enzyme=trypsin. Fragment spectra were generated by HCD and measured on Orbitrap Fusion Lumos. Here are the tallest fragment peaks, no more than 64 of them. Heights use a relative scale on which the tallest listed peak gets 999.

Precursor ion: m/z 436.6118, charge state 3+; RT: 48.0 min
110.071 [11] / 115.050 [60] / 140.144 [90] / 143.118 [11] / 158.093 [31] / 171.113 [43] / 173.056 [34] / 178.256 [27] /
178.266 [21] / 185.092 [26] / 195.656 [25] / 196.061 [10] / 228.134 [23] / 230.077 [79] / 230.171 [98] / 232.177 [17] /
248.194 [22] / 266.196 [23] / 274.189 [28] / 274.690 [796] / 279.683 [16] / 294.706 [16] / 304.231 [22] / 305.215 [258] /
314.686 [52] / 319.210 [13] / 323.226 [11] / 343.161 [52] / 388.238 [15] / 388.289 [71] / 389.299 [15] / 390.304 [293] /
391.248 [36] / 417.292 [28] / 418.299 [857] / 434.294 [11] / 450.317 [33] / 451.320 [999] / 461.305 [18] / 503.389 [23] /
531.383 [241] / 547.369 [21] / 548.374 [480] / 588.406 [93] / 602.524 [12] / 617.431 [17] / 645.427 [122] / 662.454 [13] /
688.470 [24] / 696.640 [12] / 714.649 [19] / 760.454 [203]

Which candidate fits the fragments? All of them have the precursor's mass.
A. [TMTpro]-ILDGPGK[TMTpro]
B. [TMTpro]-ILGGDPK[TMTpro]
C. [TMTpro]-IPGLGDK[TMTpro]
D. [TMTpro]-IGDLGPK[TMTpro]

Candidate B. Count the b and y ions that match: 3 for A, 8 for B, 2 for C and 5 for D.

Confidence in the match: very strong
Fragment matches: 451.32 [y1]; 548.37 [y2]; 274.69 [y2^2]; 418.30 [b1]; 531.38 [b2]; 588.41 [b3]; 645.43 [b4]; 760.45 [b5]; 434.29 [y1-17]; 390.30 [a1]; 503.39 [a2]; 617.43 [a4]; 115.05 [internal GG]; 143.12 [internal LG-28]; 171.11 [internal LG]; 173.06 [internal GD]; 228.13 [internal LGG]; 230.08 [internal GGD]; 343.16 [internal LGGD]; 305.22 [whole tag]